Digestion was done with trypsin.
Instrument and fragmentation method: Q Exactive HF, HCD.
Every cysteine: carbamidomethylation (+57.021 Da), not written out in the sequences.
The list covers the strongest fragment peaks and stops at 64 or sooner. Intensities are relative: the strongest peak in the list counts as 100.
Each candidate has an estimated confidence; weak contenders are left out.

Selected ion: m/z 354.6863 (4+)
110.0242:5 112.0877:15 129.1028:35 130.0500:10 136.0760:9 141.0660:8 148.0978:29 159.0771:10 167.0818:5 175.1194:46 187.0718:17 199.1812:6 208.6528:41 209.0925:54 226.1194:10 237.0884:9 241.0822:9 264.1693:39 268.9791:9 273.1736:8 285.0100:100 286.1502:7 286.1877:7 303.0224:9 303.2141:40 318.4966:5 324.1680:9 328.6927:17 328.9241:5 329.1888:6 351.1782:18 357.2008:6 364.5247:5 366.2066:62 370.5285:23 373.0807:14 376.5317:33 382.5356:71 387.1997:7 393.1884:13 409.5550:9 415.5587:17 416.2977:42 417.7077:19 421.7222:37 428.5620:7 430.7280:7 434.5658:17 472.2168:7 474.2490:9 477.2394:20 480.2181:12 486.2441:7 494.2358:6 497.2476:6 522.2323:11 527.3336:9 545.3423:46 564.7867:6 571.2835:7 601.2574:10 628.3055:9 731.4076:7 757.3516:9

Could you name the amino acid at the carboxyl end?
Arginine (R).

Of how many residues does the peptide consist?
It contains 12 residues.

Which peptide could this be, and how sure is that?
NGVREEGEELKR [confident, 99%]

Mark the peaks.
mz,ion
112.0877,Imm-R-NH3
159.0771,EG-CO internal
175.1194,y1
187.0718,EG internal
208.6528,y3++
264.1693,y4-H2O++
273.1736,y4++
286.1502,RE internal
286.1877,y2-NH3
303.2141,y2
328.6927,y5-H2O++
357.2008,y6-H2O++
366.2066,y6++
382.5356,y9+++
415.5587,y10+++
416.2977,y3
421.7222,y7-H2O++
430.7280,y7++
434.5658,y11+++
472.2168,REEG internal
486.2441,y8-H2O++
527.3336,y4-H2O
545.3423,y4
564.7867,y9-NH3++
731.4076,y6